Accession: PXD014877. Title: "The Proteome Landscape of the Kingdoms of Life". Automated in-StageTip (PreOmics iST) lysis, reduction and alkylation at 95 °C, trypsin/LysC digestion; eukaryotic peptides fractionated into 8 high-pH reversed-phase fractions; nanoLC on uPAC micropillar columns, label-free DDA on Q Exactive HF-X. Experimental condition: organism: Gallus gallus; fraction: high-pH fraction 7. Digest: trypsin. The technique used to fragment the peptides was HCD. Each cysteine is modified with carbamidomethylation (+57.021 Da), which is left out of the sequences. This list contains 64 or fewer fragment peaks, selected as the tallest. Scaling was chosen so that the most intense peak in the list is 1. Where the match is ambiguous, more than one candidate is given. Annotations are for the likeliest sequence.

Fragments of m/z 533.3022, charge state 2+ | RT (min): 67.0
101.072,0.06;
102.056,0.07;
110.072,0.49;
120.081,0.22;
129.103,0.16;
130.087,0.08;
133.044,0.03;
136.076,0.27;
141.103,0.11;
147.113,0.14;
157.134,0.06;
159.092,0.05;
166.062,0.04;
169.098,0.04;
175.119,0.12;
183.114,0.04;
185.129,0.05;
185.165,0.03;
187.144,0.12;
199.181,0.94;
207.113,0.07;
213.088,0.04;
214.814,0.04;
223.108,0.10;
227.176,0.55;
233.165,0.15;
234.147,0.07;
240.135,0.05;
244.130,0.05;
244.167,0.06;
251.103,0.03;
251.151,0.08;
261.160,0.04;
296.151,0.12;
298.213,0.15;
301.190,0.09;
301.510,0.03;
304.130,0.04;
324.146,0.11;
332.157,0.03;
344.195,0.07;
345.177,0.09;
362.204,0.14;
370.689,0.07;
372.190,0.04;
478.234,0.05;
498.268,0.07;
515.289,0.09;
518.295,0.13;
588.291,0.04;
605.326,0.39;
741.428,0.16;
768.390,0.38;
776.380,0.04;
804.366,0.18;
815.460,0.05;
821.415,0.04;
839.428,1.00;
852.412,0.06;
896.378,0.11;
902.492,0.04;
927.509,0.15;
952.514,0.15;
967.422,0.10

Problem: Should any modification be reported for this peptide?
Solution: No, nothing to report.

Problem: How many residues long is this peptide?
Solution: Residues: 10.

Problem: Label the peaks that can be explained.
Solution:
y(1) 147.11
y(2) 234.15
y(3) 362.20
y(5) 518.30
y(7) 768.39
y(8) 839.43
y(9) 952.51
b(2) 227.18
b(3) 298.21
b(6) 605.33
y(1)-18 129.10
y(1)-17 130.09
y(3)-18 344.20
y(3)-17 345.18
y(8)-18 821.42
a(2) 199.18
int LA-28 157.13
int LA 185.13
int YS-28 223.11
int SGV 244.13
int YS 251.10
int SGVQ 372.19
Imm-Q 101.07
Imm-Y 136.08

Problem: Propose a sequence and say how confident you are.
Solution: {"LLAYSGVQSK": "firm"}